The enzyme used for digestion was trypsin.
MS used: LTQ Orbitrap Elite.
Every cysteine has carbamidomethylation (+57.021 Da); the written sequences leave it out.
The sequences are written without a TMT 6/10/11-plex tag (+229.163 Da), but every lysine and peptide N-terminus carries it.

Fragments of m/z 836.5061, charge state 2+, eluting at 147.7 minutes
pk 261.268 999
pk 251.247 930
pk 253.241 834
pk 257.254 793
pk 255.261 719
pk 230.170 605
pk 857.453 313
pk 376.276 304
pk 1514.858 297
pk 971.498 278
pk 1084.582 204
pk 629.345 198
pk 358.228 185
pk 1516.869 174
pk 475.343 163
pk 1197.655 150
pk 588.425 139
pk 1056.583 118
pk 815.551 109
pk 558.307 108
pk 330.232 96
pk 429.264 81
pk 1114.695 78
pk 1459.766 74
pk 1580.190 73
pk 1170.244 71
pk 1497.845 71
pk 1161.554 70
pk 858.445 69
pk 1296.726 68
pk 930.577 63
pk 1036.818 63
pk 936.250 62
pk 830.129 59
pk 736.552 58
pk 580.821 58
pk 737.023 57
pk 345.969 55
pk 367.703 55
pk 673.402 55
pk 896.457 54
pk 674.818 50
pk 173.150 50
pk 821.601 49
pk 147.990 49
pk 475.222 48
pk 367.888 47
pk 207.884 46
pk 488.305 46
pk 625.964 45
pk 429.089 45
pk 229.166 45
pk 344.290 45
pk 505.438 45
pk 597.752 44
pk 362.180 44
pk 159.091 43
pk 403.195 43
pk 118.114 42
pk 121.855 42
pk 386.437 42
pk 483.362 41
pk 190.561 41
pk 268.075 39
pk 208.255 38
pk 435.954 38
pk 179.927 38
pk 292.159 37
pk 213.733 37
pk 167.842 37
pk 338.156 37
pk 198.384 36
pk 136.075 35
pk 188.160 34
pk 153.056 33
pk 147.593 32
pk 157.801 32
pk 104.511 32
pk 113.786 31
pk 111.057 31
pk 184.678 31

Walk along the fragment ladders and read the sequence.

A precursor at m/z 836.5061 with charge 2+ means a neutral mass of 1670.998 Da.

The y ions, taken from the C-terminus, build up from water plus a proton (19.018):
y1 376.276: +357.258 = K(+229.16)
y2 475.343: +99.067 = V
y3 588.425: +113.082 = L/I
y5 815.551: +227.126 = perhaps A + R, or L/I + N, or Q + V (order unknown)
y6 930.577: +115.026 = D
y8 1114.695: +184.118 = perhaps A + L/I (order unknown)
Subtracting the last y ion from MH+: 557.31 = a stretch of undetermined residues

b ions in order from the N-terminus, measured from a proton (1.007):
b1 358.228: +357.221 = Q with the terminal +229.16
b2 429.264: +71.036 = A
b3 558.307: +129.043 = E
b4 629.345: +71.038 = A
b6 857.453: +228.108 = perhaps D + L/I, or E + V, or M + P (order unknown)
b7 971.498: +114.045 = N
b8 1084.582: +113.084 = L/I
b9 1197.655: +113.073 = L/I
b10 1296.726: +99.071 = V
From the last b ion up to MH+ less water: 357.27 = K(+229.16)

The complement of y 930.577 lies 113.09 from b 629.345: L/I

QAEALDNLLVK, calculated mass 1670.997 Da, is the peptide that was matched. The masses do not tell L from I, so that choice is not read from the ladders.

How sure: very strong
Explained peaks:
- whole tag, 230.170
- a1, 330.232
- b1, 358.228
- y1, 376.276
- b2, 429.264
- y2, 475.343
- b3, 558.307
- y3, 588.425
- b4, 629.345
- y5, 815.551
- b6, 857.453
- y6, 930.577
- b7, 971.498
- a8, 1056.583
- b8, 1084.582
- y8, 1114.695
- b9, 1197.655
- b10, 1296.726